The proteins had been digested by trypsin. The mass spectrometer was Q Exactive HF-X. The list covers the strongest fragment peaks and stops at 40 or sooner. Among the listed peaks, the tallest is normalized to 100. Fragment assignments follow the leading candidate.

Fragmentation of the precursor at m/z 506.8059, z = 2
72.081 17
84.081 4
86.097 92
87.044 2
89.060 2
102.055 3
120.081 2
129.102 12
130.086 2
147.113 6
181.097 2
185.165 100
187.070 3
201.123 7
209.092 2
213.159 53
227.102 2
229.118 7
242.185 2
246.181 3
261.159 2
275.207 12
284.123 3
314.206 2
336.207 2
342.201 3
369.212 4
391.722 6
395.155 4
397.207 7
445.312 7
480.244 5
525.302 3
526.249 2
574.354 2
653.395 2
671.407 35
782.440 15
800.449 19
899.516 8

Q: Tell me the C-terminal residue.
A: K, that is, lysine.

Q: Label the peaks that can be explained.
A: {"y1 +K": 147.113, "y2 +K": 275.207, "y4 +GI": 445.312, "y5 +E": 574.354, "y6 +P": 671.407, "y6 2+": 336.207, "y7 +E": 800.449, "y8 +V": 899.516, "b2 +IV": 213.159, "b3 +E": 342.201, "y1-H2O": 129.102, "y1-NH3": 130.086, "y6-H2O": 653.395, "y7-H2O": 782.440, "y7-H2O 2+": 391.722, "a2": 185.165, "a3": 314.206, "int(EG)": 187.070, "int(VE-CO)": 201.123, "int(EP-H2O)": 209.092, "int(EP)": 227.102, "int(VE)": 229.118, "int(IK)": 242.185, "int(PEG)": 284.123, "int(PEGI)": 397.207, "int(PEGIK)": 525.302, "immonium V": 72.081, "immonium K-NH3": 84.081, "immonium L/I": 86.097, "immonium E": 102.055}

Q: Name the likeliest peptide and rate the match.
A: IVEPEGIKK
Reliability: 99%

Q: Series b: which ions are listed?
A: b2 and b3.

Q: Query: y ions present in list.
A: y1, y2, y4, y5, y6, y7 and y8.